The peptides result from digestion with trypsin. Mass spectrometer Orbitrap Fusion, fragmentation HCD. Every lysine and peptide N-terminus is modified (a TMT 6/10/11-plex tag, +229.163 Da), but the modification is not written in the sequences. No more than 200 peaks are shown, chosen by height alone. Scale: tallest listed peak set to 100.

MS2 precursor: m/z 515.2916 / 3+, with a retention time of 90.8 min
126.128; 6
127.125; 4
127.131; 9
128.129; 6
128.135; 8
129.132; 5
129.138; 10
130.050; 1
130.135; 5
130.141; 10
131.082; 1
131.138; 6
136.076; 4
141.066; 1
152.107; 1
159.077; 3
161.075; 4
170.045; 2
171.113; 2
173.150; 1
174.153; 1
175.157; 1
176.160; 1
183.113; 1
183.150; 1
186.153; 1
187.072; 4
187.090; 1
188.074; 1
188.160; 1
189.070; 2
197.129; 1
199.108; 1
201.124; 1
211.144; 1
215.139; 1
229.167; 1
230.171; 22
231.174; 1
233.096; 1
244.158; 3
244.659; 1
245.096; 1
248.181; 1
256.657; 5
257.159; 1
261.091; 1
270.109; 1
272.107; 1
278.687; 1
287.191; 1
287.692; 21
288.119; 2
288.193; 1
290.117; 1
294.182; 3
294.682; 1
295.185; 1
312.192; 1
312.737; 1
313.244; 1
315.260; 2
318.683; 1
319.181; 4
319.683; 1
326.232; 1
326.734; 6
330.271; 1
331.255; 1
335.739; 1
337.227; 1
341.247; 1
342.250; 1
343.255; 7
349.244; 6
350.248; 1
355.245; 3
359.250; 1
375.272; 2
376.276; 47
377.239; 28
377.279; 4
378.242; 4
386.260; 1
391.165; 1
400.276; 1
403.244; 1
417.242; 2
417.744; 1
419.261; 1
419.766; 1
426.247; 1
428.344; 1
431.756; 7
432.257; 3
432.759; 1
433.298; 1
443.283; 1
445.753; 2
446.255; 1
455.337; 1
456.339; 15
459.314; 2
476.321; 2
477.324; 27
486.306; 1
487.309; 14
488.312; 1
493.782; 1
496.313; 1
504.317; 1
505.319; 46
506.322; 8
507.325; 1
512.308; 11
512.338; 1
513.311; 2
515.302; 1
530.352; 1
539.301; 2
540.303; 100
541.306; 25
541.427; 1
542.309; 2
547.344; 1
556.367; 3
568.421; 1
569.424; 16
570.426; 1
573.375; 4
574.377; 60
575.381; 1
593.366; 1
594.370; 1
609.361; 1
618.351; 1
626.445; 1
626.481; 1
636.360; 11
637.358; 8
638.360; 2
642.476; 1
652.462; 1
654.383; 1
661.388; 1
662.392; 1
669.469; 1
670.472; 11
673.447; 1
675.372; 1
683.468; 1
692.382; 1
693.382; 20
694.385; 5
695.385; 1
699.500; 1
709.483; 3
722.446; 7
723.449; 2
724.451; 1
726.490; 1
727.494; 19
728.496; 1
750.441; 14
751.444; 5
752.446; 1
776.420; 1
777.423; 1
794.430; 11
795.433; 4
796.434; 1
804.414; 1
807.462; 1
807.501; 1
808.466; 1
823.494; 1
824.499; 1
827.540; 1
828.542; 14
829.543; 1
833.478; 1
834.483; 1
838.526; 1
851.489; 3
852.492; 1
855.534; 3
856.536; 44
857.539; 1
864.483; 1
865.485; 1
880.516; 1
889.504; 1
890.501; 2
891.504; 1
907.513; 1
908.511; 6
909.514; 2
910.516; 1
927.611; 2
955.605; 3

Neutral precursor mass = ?
1542.853 Da [(m/z − 1.00728) × 3].

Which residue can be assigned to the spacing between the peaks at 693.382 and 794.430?
The distance between the peaks is 101.048, which fits the residue mass of threonine (T), 101.048.

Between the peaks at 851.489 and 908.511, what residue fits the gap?
gap=57.022; residue=glycine (G); residue mass=57.021

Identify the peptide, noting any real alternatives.
FYPLTGMEK (prob. 99%)

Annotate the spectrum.
y1 = 376.28; y2 = 505.32; y3 = 636.36; y3++ = 318.68; y4 = 693.38; y5 = 794.43; y6 = 907.51; b1 = 377.24; b2 = 540.30; b4 = 750.44; b5 = 851.49; b6 = 908.51; y1-NH3 = 359.25; y2-H2O = 487.31; y2-H2O++ = 244.16; y3-H2O = 618.35; y4-H2O = 675.37; y5-H2O = 776.42; y6-H2O = 889.50; y7-H2O++ = 493.78; b5-H2O = 833.48; b6-H2O = 890.50; a1 = 349.24; a2 = 512.31; a3 = 609.36; a4 = 722.45; a5 = 823.49; a6 = 880.52; internal-TG-CO = 131.08; internal-TG-H2O = 141.07; internal-TG = 159.08; internal-GM-CO = 161.08; internal-PL-CO = 183.15; internal-GM = 189.07; internal-LT-H2O = 197.13; internal-PL = 211.14; internal-LT = 215.14; internal-ME-CO = 233.10; internal-ME = 261.09; internal-TGM-H2O = 272.11; internal-TGM = 290.12; internal-PLT-H2O = 294.18; internal-PLT = 312.19; Imm-Y = 136.08; whole tag = 230.17; reporter = 126.13; reporter = 127.13; reporter = 127.13; reporter = 128.13; reporter = 128.14; reporter = 129.13; reporter = 129.14; reporter = 130.14; reporter = 130.14; reporter = 131.14; whole tag isotope = 231.17; y2-H2O++ isotope = 244.66; internal-PLT-H2O isotope = 295.19; a1 isotope = 350.25; y1 isotope = 377.28; b1 isotope = 378.24; y2-H2O isotope = 488.31; y2 isotope = 506.32; y2 2nd isotope = 507.33; a2 isotope = 513.31; b2 isotope = 541.31; b2 2nd isotope = 542.31; y3 isotope = 637.36; y3 2nd isotope = 638.36; y4 isotope = 694.39; y4 2nd isotope = 695.39; a4 isotope = 723.45; a4 2nd isotope = 724.45; b4 isotope = 751.44; b4 2nd isotope = 752.45; y5-H2O isotope = 777.42; y5 isotope = 795.43; y5 2nd isotope = 796.43; a5 isotope = 824.50; b5-H2O isotope = 834.48; b5 isotope = 852.49; b6-H2O isotope = 891.50; b6 isotope = 909.51; b6 2nd isotope = 910.52